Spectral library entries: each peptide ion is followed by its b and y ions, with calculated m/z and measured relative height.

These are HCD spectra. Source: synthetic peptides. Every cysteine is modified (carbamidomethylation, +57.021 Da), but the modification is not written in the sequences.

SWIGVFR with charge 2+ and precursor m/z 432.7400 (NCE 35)
mz=175.119 int=64 = y1
mz=274.119 int=52 = b2
mz=322.187 int=12 = y2
mz=421.256 int=8 = y3
mz=478.277 int=59 = y4
mz=591.361 int=100 = y5

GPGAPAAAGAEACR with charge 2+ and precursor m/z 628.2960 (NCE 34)
mz=155.081 int=7 = b2
mz=175.119 int=4 = y1
mz=212.103 int=28 = b3
mz=283.140 int=27 = b4
mz=335.150 int=1 = y2
mz=380.193 int=2 = b5
mz=403.185 int=1 = y8++
mz=406.187 int=5 = y3
mz=451.230 int=3 = b6
mz=487.230 int=27 = y10++
mz=522.267 int=3 = b7
mz=522.748 int=1 = y11++
mz=535.229 int=4 = y4
mz=593.304 int=1 = b8
mz=599.785 int=2 = y13++
mz=606.266 int=4 = y5
mz=663.288 int=19 = y6
mz=734.325 int=18 = y7
mz=805.362 int=20 = y8
mz=876.399 int=14 = y9
mz=973.452 int=100 = y10
mz=1044.489 int=1 = y11
mz=1101.511 int=7 = y12

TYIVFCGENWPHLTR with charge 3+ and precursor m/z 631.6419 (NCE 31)
mz=175.119 int=9 = y1
mz=263.658 int=1 = y4++
mz=265.118 int=81 = b2
mz=276.167 int=17 = y2
mz=312.185 int=3 = y5++
mz=378.202 int=27 = b3
mz=389.251 int=11 = y3
mz=477.271 int=4 = b4
mz=526.310 int=11 = y4
mz=555.278 int=9 = y9++
mz=623.362 int=100 = y5
mz=635.293 int=28 = y10++
mz=708.828 int=31 = y11++
mz=758.362 int=15 = y12++
mz=809.442 int=16 = y6
mz=814.904 int=5 = y13++
mz=923.485 int=19 = y7
mz=1052.527 int=6 = y8
mz=1109.549 int=28 = y9
mz=1269.579 int=14 = y10
mz=1270.556 int=8 = b10
mz=1416.648 int=5 = y11

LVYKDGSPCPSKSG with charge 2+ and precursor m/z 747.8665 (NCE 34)
mz=163.071 int=7 = y2
mz=213.160 int=80 = b2
mz=291.166 int=36 = y3
mz=376.223 int=9 = b3
mz=378.198 int=17 = y4
mz=382.203 int=9 = b7++
mz=475.251 int=100 = y5
mz=560.259 int=23 = y11++
mz=619.345 int=15 = b5
mz=635.282 int=12 = y6
mz=641.790 int=46 = y12++
mz=691.324 int=11 = y13++
mz=710.350 int=10 = b13++
mz=732.334 int=66 = y7
mz=763.398 int=26 = b7
mz=819.367 int=14 = y8
mz=876.388 int=39 = y9
mz=991.415 int=73 = y10
mz=1020.482 int=27 = b9
mz=1119.510 int=43 = y11
mz=1204.567 int=15 = b11
mz=1282.573 int=59 = y12